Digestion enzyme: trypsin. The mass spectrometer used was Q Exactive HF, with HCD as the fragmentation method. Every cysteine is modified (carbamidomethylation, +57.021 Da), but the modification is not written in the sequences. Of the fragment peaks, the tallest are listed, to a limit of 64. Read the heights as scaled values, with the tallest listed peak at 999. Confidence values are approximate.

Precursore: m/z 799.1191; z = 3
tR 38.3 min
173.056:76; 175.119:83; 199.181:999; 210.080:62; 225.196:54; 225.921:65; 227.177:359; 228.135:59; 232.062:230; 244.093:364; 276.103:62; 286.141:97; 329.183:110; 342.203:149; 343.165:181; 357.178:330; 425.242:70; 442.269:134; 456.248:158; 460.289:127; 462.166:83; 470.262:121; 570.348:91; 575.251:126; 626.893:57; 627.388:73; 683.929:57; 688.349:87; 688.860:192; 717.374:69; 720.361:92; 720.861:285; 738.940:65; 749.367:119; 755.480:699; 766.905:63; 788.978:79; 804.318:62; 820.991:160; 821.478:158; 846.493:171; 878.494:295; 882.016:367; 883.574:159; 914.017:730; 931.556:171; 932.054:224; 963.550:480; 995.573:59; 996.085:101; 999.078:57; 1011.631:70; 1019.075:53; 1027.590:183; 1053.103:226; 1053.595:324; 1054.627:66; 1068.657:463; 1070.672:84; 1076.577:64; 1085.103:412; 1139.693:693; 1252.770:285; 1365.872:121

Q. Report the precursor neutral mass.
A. The value is 2394.335 Da, the product of (m/z − 1.00728) and 3.

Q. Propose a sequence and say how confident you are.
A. LLDGAVADM[Oxidation]QLIAGQKPVVTLAR, very strong

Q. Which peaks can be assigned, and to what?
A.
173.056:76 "int DG"; 175.119:83 "y1+"; 199.181:999 "a2+"; 210.080:62 "unknown"; 225.196:54 "unknown"; 225.921:65 "unknown"; 227.177:359 "b2+"; 228.135:59 "int GAV"; 232.062:230 "unknown"; 244.093:364 "int DGA"; 276.103:62 "int M[Oxidation]Q"; 286.141:97 "int LDG"; 329.183:110 "unknown"; 342.203:149 "b3+"; 343.165:181 "int DGAV"; 357.178:330 "int LDGA"; 425.242:70 "unknown"; 442.269:134 "a5+"; 456.248:158 "unknown"; 460.289:127 "y4+"; 462.166:83 "int ADM[Oxidation]Q"; 470.262:121 "b5+"; 570.348:91 "y11++"; 575.251:126 "unknown"; 626.893:57 "y12++"; 627.388:73 "unknown"; 683.929:57 "unknown"; 688.349:87 "unknown"; 688.860:192 "unknown"; 717.374:69 "unknown"; 720.361:92 "unknown"; 720.861:285 "unknown"; 738.940:65 "y14-NH3++"; 749.367:119 "unknown"; 755.480:699 "y7+"; 766.905:63 "unknown"; 788.978:79 "y15-CH4SO++"; 804.318:62 "unknown"; 820.991:160 "y15++"; 821.478:158 "unknown"; 846.493:171 "y16-CH4SO++"; 878.494:295 "y16++"; 882.016:367 "y17-CH4SO++"; 883.574:159 "y8+"; 914.017:730 "y17++"; 931.556:171 "y18-CH4SO++"; 932.054:224 "y18-CH4SO++ isotope"; 963.550:480 "y18++"; 995.573:59 "y20-CH4SO++"; 996.085:101 "unknown"; 999.078:57 "y19++"; 1011.631:70 "y9+"; 1019.075:53 "b20++"; 1027.590:183 "y20++"; 1053.103:226 "unknown"; 1053.595:324 "unknown"; 1054.627:66 "unknown"; 1068.657:463 "y10+"; 1070.672:84 "unknown"; 1076.577:64 "y21-NH3++"; 1085.103:412 "y21++"; 1139.693:693 "y11+"; 1252.770:285 "y12+"; 1365.872:121 "y13+"

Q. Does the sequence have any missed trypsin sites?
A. It has none.

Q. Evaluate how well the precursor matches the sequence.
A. The m/z should be 799.1174 in theory, so the error is +2.1 ppm.

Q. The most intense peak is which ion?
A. The annotation at m/z 199.181 is a2+, which stands for the first 2 residues (LL), charge 1+, minus CO.

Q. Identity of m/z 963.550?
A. The peak at m/z 963.550 comes from y18++, that is, the last 18 residues (VADMQLIAGQKPVVTLAR), charge 2+.